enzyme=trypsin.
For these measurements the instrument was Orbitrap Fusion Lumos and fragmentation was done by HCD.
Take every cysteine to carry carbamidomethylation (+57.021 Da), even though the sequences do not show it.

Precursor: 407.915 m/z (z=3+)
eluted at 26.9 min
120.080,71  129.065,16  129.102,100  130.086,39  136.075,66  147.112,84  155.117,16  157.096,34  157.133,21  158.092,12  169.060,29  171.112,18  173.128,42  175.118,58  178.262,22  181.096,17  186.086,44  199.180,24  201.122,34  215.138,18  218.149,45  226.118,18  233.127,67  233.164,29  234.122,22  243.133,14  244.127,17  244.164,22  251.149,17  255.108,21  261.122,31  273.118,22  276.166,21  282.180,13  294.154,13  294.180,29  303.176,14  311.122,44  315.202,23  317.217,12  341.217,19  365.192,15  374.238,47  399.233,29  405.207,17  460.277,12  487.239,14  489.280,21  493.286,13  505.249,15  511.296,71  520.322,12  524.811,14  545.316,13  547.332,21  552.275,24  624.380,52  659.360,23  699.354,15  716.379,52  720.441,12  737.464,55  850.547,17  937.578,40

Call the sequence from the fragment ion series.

The uncharged mass of the precursor at m/z 407.915 (3+) is 1220.723 Da.

Take water plus a proton (19.018) as the start and read the y series from the C-terminus:
y1 147.112: +128.094 = K
y2 218.149: +71.037 = A
y3 317.217: +99.068 = V
y4 374.238: +57.021 = G
y5 511.296: +137.058 = H
y6 624.380: +113.084 = L/I
y7 737.464: +113.084 = L/I
y8 850.547: +113.083 = L/I
y9 937.578: +87.031 = S
Gap from the last y ion to MH+: 284.15 = a gap, perhaps Q + R

So far the sequence reads <284.15>SLLLHGVAK, with masses in place of the unread parts. I and L are not distinguished.

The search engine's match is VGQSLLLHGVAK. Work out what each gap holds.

284.15: VGQ, 284.148 by calculation
Peptide mass: 1220.724 Da (calculated).

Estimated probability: 99%
Peak annotations: 129.102 = a2; 147.112 = y1; 511.296 = y5; 737.464 = y7; 624.380 = y6; 374.238 = y4; 218.149 = y2; 937.578 = y9; 130.086 = y1-17; 157.096 = b2; 201.122 = y2-17; 273.118 = int GQS; 255.108 = int GQS-18; 850.547 = y8; 365.192 = int HGVA; 524.811 = y10-17^2; 294.154 = int HGV; 317.217 = y3; 720.441 = y7-17